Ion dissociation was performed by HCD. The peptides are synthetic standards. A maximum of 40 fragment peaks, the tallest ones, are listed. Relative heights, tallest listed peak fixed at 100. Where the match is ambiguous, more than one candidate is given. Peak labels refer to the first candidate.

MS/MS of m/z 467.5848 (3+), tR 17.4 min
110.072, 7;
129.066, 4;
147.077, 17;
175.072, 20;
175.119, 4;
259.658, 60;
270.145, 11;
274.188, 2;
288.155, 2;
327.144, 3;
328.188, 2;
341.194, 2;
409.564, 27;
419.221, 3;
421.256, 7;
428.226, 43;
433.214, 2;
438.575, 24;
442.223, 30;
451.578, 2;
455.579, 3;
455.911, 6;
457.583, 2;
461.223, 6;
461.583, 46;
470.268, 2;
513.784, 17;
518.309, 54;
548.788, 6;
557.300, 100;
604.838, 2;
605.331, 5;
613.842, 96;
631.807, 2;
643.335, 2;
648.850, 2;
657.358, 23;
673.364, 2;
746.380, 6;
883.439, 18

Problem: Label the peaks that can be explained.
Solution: imm(H) (110.072), a2 (147.077), b2 (175.072), y1 (175.119), y4^2 (259.658), b3-H2O (270.145), y2 (274.188), b3 (288.155), y5^2 (328.188), y10^3 (409.564), y3 (421.256), b8-H2O^2 (433.214), y11^3 (438.575), b8^2 (442.223), parent-H2O^3 (461.583), y7^2 (470.268), y8^2 (513.784), y4 (518.309), y9-NH3^2 (548.788), y9^2 (557.300), y10-H2O^2 (604.838), y10-NH3^2 (605.331), y10^2 (613.842), y11-NH3^2 (648.850), y11^2 (657.358), b7 (746.380), b8 (883.439)

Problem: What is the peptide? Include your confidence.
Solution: SSLSSRQHPFVR
Match confidence: 99%